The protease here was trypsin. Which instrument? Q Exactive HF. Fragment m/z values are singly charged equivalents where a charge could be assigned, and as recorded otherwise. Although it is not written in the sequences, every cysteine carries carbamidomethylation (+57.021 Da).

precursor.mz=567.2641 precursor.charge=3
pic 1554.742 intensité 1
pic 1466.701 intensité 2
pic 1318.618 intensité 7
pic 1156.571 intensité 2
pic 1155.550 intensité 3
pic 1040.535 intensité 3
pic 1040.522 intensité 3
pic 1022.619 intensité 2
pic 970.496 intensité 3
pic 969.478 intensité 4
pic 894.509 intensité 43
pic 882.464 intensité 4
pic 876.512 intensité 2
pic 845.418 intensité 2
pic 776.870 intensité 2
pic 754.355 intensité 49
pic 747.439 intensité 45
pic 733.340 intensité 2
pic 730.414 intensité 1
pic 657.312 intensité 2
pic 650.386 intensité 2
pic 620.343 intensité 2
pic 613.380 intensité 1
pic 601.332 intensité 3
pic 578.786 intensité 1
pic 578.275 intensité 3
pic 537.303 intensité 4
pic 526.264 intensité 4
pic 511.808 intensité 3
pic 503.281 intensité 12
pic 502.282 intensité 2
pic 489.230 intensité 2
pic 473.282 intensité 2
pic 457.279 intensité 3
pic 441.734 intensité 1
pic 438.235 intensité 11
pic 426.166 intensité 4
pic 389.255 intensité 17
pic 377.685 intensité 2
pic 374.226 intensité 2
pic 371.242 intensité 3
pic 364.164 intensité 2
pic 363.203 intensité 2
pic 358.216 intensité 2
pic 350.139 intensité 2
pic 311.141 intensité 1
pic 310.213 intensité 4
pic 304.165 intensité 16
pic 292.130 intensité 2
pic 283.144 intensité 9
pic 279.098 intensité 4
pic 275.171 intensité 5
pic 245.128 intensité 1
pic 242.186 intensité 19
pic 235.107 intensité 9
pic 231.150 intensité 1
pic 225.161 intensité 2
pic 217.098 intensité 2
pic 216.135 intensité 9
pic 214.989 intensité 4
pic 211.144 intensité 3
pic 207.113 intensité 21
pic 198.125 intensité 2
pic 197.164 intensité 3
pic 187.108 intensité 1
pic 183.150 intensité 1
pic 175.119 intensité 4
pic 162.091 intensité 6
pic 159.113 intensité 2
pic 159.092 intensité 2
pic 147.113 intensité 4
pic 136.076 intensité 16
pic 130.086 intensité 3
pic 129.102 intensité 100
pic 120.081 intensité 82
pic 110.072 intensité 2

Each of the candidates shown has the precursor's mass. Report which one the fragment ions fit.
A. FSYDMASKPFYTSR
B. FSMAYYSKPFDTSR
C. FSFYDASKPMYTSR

Option C. Ion types: b and y; matched: 6 for A, 5 for B and 16 for C.

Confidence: 0.99
Marked peaks: immonium F at 120.081; immonium Y at 136.076; y1+ at 175.119; a2+ at 207.113; b2-H2O+ at 217.098; b2+ at 235.107; y2-NH3+ at 245.128; int. YDA at 350.139; y3+ at 363.203; b3-H2O+ at 364.164; y6++ at 377.685; int. FYD at 426.166; y7++ at 441.734; y12+++ at 489.230; y4+ at 526.264; y10++ at 578.275; y5+ at 657.312; y12++ at 733.340; y6+ at 754.355; y13++ at 776.870; y7+ at 882.464; y8+ at 969.478; y9+ at 1040.522; y10+ at 1155.550; y11+ at 1318.618